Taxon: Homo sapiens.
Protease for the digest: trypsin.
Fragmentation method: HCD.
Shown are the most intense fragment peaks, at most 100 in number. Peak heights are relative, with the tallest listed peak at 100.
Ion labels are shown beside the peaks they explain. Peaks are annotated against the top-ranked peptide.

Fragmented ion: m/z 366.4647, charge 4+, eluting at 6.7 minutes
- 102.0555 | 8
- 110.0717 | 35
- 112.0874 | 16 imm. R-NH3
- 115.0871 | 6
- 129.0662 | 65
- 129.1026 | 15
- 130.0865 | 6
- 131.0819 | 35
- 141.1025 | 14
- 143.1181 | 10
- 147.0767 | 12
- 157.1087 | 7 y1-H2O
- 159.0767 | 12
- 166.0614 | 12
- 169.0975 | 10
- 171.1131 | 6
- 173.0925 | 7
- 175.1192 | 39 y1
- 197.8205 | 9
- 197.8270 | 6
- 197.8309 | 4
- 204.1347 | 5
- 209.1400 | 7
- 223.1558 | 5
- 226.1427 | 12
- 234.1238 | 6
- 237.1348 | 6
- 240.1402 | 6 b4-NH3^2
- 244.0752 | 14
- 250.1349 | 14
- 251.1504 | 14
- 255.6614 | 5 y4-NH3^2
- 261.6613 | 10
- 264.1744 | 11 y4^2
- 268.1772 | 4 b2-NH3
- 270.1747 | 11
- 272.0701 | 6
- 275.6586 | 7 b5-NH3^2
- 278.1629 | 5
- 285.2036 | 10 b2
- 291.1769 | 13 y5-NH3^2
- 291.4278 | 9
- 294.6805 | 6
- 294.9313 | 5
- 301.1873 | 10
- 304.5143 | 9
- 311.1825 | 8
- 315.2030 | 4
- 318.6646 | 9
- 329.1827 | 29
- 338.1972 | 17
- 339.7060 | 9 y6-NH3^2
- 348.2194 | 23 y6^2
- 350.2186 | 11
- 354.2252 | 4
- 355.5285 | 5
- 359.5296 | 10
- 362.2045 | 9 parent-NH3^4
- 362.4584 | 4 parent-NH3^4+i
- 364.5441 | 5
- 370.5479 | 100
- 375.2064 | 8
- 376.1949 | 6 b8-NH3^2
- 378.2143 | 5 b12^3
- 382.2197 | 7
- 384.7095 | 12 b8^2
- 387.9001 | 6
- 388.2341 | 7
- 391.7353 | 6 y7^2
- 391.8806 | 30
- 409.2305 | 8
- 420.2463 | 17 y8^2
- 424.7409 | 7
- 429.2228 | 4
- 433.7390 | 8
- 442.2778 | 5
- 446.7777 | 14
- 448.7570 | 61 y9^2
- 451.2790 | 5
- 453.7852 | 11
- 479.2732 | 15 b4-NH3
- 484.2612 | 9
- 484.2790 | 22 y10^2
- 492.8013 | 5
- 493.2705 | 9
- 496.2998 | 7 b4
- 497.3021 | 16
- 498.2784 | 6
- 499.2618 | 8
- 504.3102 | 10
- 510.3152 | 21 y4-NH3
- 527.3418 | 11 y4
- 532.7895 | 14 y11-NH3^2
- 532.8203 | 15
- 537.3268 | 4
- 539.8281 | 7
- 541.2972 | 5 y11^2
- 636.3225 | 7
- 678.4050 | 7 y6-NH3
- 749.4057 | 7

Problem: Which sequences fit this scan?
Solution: RKPNAGGSPAPVRR 0.99
Probable co-eluting peptide: IHVLHHGTGK (3+), giving y2 204.1347, b2 251.1504, b3 350.2186, y5 499.2618, y6 636.3225, y7 749.4057